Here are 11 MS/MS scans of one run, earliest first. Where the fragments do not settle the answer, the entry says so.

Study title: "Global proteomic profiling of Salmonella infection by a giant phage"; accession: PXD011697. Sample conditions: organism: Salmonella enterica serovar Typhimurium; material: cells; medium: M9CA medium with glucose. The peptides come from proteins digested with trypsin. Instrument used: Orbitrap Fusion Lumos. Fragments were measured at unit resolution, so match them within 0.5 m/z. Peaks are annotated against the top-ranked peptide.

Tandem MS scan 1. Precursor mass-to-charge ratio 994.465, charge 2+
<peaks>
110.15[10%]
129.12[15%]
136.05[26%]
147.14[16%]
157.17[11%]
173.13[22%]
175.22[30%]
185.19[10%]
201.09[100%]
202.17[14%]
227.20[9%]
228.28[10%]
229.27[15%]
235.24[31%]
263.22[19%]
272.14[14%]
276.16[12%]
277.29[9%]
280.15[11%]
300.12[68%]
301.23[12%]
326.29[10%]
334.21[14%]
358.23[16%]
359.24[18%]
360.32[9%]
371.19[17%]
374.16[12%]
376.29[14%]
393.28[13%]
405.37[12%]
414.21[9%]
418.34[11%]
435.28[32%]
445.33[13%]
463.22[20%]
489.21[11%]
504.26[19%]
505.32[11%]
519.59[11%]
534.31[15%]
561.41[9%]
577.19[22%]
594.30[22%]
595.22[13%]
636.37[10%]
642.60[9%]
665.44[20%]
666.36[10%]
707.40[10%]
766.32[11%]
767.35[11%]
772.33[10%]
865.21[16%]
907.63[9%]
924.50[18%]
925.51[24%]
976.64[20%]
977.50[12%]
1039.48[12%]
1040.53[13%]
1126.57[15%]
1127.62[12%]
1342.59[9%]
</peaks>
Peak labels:
129.12	y1-18
136.05	Y immonium
147.14	y1
173.13	a2
201.09	b2
272.14	a3
300.12	b3
358.23	y3-18
359.24	y3-17
376.29	y3
435.28	a4
445.33	b4-18
463.22	b4
534.31	b5
594.30	y4
665.44	y5
666.36	y5+i
766.32	y6
924.50	y8
1039.48	y9
1126.57	y10
1127.62	y10+i
Candidate sequences:
* AEVYALNTSDGTTAW(diox)QTK	90%
Explained intensity: 48%
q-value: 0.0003

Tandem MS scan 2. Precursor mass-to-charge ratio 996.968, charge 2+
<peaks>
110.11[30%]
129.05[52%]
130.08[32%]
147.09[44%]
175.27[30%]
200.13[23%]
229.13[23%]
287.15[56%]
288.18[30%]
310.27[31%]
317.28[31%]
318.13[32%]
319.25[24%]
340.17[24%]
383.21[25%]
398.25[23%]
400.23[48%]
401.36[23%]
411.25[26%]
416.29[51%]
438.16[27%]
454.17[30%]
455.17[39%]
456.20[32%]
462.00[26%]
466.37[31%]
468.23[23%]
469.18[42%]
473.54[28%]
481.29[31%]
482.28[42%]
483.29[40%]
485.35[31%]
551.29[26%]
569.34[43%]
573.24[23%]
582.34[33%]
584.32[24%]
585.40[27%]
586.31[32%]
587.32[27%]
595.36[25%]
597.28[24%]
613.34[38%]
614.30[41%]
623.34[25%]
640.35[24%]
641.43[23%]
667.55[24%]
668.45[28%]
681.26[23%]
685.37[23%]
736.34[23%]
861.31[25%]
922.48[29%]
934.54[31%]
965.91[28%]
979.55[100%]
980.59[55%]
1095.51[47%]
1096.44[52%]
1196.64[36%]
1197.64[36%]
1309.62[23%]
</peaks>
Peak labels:
147.09	y1
319.25	y3
340.17	b4-18
454.17	b5-18
455.17	b5-17
482.28	y4
585.40	b6
595.36	y5-18
613.34	y5
1095.51	y10
1196.64	y11
1309.62	y12
Candidate sequences:
* GENGNLVITPDGNVMYN(deam)GK	85%
* another sequence or form	15%
Explained intensity: 19%

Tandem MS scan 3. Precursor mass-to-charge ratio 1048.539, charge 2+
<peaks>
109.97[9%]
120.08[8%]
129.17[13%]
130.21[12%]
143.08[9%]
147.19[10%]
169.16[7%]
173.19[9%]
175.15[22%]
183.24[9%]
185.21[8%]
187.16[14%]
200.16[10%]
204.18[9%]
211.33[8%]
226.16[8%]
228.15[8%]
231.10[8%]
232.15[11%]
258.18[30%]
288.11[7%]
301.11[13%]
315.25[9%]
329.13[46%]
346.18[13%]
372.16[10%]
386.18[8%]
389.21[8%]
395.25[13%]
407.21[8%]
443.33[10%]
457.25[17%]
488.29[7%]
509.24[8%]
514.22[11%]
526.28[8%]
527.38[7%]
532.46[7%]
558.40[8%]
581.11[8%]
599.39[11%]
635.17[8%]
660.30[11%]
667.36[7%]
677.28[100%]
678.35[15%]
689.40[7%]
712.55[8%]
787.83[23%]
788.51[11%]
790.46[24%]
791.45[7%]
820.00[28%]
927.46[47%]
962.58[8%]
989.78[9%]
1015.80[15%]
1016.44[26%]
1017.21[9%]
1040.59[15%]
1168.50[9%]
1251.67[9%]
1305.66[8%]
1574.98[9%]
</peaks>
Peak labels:
109.97	H immonium
143.08	b2
175.15	y1
232.15	y2
258.18	b3
301.11	a4
329.13	b4
395.25	y3
457.25	b5
509.24	y4
526.28	a6
660.30	y6-17
667.36	b7
677.28	y6
678.35	y6+i
790.46	y7
791.45	y7+i
820.00	y14^2
927.46	y8 or b9
1040.59	y9
1168.50	y10 or b11
1305.66	b12
Candidate sequences:
* AADAQPLLM(ox)QIHLPANYGR picked at isotope +1	99%
Explained intensity: 52%
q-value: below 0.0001

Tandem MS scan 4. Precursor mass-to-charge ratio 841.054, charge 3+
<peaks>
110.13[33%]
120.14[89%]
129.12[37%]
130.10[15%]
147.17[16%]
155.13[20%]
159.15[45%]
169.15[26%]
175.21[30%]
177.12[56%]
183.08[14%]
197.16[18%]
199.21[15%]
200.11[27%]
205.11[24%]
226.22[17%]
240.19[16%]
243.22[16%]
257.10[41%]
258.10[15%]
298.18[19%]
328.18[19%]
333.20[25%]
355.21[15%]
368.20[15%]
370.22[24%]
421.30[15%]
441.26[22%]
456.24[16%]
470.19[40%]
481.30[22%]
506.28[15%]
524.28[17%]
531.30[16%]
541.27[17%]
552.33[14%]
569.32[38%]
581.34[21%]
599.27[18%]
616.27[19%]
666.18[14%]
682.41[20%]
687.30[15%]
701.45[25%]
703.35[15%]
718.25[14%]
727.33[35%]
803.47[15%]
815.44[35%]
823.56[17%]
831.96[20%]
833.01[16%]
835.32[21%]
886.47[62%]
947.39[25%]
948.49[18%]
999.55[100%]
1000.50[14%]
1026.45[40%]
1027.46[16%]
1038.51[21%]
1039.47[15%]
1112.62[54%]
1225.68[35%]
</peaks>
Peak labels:
110.13	H immonium
120.14	F immonium
129.12	y1-18
147.17	y1
159.15	W immonium
177.12	a2
205.11	b2
333.20	y3
470.19	y4
541.27	a5
569.32	b5
727.33	y6
831.96	b14-18^2
1026.45	y8
1027.46	y8+i
1038.51	b9
1039.47	b9+i
Candidate sequences:
* GFFGC(cam)NHFALTNQWLEQHGEK picked at isotope +1	85%
* another sequence or form	15%
Explained intensity: 35%
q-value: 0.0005

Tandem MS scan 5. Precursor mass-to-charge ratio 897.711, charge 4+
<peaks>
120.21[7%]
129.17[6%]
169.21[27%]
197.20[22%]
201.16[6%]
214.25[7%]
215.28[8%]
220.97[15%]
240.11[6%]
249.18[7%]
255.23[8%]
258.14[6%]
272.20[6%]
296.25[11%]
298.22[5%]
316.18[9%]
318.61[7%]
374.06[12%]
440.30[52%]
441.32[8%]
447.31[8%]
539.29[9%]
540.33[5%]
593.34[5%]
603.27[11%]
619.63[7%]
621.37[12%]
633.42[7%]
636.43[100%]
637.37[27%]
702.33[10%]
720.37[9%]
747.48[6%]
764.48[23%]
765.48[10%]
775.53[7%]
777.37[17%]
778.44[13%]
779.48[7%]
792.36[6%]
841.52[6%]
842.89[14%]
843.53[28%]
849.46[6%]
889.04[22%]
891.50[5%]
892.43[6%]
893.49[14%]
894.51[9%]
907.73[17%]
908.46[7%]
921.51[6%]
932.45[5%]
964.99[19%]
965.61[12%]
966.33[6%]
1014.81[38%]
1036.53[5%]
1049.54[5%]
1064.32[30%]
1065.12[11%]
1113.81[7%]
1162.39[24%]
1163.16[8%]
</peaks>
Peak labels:
249.18	b2
255.23	y2-17
272.20	y2
440.30	y4
441.32	y4+i
447.31	y8^2
539.29	y5
593.34	a6
603.27	b6-18
621.37	b6
636.43	y6
637.37	y6+i
702.33	b7-18
720.37	b7
747.48	y7-17
764.48	y7
765.48	y7+i
849.46	b8
893.49	y8
894.51	y8+i
907.73	y16^2
932.45	b9-18
964.99	y17^2
1014.81	y18^2
1049.54	b10
1064.32	y19^2
1113.81	y20^2
1162.39	y21^2
Candidate sequences:
* FTN(deam)SAVVETVDTPVVVDEPRPVENVEQPVPAPR	95%
Explained intensity: 58%
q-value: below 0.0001

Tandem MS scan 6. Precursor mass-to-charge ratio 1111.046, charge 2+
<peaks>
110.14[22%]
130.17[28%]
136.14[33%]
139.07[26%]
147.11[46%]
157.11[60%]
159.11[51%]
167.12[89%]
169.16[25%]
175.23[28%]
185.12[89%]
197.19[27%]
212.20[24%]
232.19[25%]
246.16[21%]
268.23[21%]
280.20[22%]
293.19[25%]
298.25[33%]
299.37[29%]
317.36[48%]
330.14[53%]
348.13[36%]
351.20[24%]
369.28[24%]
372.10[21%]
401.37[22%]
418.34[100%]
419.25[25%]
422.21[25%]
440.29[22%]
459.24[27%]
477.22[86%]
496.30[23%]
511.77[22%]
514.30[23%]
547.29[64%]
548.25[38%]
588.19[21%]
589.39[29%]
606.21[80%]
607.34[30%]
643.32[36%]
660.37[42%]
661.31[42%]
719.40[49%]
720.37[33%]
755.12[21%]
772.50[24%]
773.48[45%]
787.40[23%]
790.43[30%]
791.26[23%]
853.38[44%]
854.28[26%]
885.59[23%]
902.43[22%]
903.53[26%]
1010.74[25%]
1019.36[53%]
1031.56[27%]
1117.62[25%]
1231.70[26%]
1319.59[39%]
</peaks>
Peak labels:
130.17	y1-17
136.14	Y immonium
147.11	y1
157.11	a2
167.12	b2-18
185.12	b2
317.36	y3
351.20	b4-18
369.28	b4
418.34	y4
419.25	y4+i
514.30	b5-18
547.29	y5
643.32	b6-18
660.37	y6
661.31	b6
773.48	y7
790.43	b7
885.59	y8-17 or b8-18
902.43	y8
903.53	b8
1019.36	y18^2
1117.62	y10
1231.70	y11
1319.59	b12
Candidate sequences:
* (ac)-AAPSYEELSNSQELLETGIK	65%
* another sequence or form	35%

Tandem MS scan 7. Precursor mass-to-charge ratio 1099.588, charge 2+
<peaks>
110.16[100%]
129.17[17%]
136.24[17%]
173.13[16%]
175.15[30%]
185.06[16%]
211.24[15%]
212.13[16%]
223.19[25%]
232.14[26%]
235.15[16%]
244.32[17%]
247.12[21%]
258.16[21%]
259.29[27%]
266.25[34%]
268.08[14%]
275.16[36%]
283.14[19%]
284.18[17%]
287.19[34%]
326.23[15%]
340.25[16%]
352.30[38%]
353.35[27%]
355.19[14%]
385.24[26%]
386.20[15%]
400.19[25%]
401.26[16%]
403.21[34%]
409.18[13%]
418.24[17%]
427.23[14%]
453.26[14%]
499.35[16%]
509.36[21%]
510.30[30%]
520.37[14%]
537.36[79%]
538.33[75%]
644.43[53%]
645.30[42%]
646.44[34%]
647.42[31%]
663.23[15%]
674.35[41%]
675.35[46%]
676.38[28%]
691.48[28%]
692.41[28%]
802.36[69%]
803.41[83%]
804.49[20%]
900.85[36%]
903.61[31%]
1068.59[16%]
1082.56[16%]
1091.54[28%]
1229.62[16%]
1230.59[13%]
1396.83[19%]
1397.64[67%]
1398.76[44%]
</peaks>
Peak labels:
110.16	H immonium
175.15	y1
232.14	y2
259.29	a2
287.19	b2
400.19	b3 or y4-18
418.24	y4
509.36	a4
537.36	b4
644.43	y6
674.35	b5
802.36	b6
1396.83	y14
Candidate sequences:
* (+26)-LFIHHQPAPVSSVDLLGEGR	40%
* another sequence or form	60%

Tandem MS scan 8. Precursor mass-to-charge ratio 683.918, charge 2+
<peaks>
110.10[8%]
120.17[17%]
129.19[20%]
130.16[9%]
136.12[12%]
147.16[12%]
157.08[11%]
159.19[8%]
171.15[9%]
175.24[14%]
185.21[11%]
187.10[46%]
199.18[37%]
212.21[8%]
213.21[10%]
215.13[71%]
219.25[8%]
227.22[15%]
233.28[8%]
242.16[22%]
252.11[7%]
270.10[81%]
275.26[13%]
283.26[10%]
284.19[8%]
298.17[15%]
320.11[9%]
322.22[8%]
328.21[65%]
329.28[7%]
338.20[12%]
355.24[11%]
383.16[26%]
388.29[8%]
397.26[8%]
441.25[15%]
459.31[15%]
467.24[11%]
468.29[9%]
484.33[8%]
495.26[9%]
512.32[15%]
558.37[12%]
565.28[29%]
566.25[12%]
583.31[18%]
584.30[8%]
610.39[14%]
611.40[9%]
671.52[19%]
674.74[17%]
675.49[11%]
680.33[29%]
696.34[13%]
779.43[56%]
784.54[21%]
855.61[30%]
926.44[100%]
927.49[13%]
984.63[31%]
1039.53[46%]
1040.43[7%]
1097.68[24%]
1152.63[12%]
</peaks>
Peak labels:
147.16	y1
242.16	a2
252.11	b2-18
270.10	b2
275.26	y2
355.24	a3
383.16	b3
388.29	y3
441.25	y4-18
459.31	y4
495.26	b4-17
512.32	b4
558.37	y5
565.28	b5-18
583.31	b5
584.30	b5+i
671.52	y6
696.34	b6
784.54	y7
855.61	y8
984.63	y9
1097.68	y10
Candidate sequences:
* (+26)-ENLEALLVALKK	85%
* another sequence or form	15%
Explained intensity: 35%
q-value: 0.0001

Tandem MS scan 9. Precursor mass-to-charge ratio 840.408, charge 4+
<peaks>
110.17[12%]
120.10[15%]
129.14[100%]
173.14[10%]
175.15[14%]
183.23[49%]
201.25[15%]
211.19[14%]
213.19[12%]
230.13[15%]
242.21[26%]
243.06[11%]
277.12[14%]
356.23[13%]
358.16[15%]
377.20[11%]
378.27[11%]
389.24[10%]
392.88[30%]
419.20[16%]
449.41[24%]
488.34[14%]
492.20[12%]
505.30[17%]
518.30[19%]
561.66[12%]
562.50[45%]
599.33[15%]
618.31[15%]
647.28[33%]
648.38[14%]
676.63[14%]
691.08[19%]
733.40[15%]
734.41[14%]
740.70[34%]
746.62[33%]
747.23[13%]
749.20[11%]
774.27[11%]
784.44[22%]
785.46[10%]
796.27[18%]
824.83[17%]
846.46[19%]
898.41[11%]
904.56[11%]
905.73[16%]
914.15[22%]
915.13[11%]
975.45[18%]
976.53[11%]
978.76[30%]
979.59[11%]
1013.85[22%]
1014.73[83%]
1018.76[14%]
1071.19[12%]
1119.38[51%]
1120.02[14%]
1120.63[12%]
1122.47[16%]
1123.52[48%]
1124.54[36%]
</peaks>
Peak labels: none
Candidate sequences: unknown

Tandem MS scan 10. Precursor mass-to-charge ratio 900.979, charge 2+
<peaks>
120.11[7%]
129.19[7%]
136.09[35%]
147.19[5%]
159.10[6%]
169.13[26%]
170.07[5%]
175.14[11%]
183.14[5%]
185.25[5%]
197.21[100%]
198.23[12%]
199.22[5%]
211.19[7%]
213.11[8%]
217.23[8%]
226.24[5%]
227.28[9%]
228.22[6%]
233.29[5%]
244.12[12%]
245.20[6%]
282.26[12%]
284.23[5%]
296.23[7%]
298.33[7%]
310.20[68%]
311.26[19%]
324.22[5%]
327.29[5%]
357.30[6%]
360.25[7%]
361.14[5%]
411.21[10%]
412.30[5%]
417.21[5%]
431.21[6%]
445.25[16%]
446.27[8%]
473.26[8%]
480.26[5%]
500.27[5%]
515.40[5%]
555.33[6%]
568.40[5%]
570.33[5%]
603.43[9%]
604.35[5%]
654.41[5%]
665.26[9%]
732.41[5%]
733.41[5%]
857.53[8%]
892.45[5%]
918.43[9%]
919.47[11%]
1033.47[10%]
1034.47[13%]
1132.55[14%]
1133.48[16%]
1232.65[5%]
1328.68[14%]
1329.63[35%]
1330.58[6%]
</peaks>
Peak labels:
136.09	Y immonium
159.10	W immonium
169.13	a2
175.14	y1
197.21	b2
282.26	a3
310.20	b3
417.21	y3
445.25	a4
473.26	b4
570.33	b5
603.43	y4
665.26	y11^2
732.41	y5
918.43	y7
1033.47	y8
1132.55	y9
1328.68	y11
Candidate sequences:
* (+26)-LGLYPVVDSVEWIER	90%
Explained intensity: 51%
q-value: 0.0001

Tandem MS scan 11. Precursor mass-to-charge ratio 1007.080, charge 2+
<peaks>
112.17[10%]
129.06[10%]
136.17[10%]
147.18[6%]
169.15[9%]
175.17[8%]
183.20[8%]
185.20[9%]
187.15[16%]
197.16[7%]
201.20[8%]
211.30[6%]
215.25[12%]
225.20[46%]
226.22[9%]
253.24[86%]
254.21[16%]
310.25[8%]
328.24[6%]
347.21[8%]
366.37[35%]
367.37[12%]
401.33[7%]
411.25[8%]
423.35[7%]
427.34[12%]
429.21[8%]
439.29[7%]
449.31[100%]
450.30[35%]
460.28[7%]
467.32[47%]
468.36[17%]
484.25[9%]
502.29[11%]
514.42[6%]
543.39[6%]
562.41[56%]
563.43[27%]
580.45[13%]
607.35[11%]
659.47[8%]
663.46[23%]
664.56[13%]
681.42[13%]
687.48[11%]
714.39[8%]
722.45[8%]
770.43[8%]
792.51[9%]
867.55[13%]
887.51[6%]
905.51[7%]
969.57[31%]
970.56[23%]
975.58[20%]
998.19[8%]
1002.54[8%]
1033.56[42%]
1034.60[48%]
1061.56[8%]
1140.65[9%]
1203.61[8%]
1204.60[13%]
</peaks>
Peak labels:
112.17	a1
129.06	y1-18
147.18	y1
225.20	a2
253.24	b2
347.21	y3
366.37	b3
367.37	b3+i
439.29	a4
449.31	b4-18
450.30	b4-18+i
460.28	y4
467.32	b4
468.36	b4+i
562.41	b5-18
563.43	b5-18+i
580.45	b5
607.35	y5
663.46	b6-18
664.56	b6-18+i
681.42	b6
722.45	y6
792.51	b7-18
867.55	b8
998.19	prec-18^2
1033.56	y9
1203.61	y11
Candidate sequences:
* (+26)-LIITITEGIPTLDM(ox)LTVK	90%
Explained intensity: 62%
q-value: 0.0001